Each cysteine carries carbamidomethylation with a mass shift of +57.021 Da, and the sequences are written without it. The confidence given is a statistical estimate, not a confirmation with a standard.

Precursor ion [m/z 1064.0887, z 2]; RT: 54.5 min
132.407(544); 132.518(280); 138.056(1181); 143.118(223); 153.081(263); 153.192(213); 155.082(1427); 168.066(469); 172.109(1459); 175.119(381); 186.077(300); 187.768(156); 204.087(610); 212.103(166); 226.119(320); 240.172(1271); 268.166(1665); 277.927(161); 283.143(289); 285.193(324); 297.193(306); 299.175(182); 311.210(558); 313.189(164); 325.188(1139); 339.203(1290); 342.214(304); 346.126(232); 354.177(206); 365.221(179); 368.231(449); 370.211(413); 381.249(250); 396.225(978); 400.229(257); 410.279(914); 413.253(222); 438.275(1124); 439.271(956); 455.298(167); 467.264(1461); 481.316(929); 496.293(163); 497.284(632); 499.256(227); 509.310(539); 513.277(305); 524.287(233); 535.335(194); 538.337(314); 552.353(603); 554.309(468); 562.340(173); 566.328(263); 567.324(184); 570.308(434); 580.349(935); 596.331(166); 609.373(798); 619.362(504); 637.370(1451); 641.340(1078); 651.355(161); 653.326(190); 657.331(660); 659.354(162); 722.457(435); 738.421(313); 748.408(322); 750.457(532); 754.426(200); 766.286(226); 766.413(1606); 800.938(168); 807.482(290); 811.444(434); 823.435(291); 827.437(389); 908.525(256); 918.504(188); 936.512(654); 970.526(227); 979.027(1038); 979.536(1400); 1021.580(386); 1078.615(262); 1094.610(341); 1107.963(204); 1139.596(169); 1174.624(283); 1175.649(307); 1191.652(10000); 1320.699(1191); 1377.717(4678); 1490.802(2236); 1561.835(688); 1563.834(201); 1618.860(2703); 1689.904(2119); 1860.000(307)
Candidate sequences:
* GLPGIAGALGEP(ox)GPLGISGPPGAR - 75%
* something unlisted - 25%
Measured neutral mass: 2126.163 Da
Assigned peaks: 143.12: a2; 155.08: internal PG; 175.12: y1; 226.12: internal PGA; 240.17: a3; 268.17: b3; 297.19: a4; 299.18: internal GIAG; 313.19: internal IAGA; 325.19: b4; 339.20: internal PGIA; 381.25: internal LPGI; 396.23: internal PGIAG; 400.23: y4; 410.28: a5; 438.28: b5; 467.26: internal PGIAGA; 481.32: a6; 497.28: y5; 509.31: b6; 538.34: a7; 554.31: y6; 566.33: b7; 596.33: y13^2+; 609.37: a8; 619.36: b8-H2O; 637.37: b8; 641.34: y7; 722.46: a9; 750.46: b9; 754.43: y8; 800.94: y18-H2O^2+; 807.48: b10; 811.44: y9; 908.53: a11; 918.50: b11-H2O; 936.51: b11; 970.53: y22-NH3^2+; 979.03: y22^2+; 979.54: y22^2+ 13C; 1021.58: y11; 1078.62: y12; 1174.62: y13-NH3; 1191.65: y13; 1320.70: y14; 1377.72: y15; 1490.80: y16; 1561.84: y17; 1618.86: y18; 1689.90: y19; 1860.00: y21

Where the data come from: The sample was taken from Mus musculus. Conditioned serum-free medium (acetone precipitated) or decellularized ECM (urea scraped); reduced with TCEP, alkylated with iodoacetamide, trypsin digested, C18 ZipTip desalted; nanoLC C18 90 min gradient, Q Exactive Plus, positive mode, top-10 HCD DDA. Protease used: trypsin. Which fragmentation method? HCD.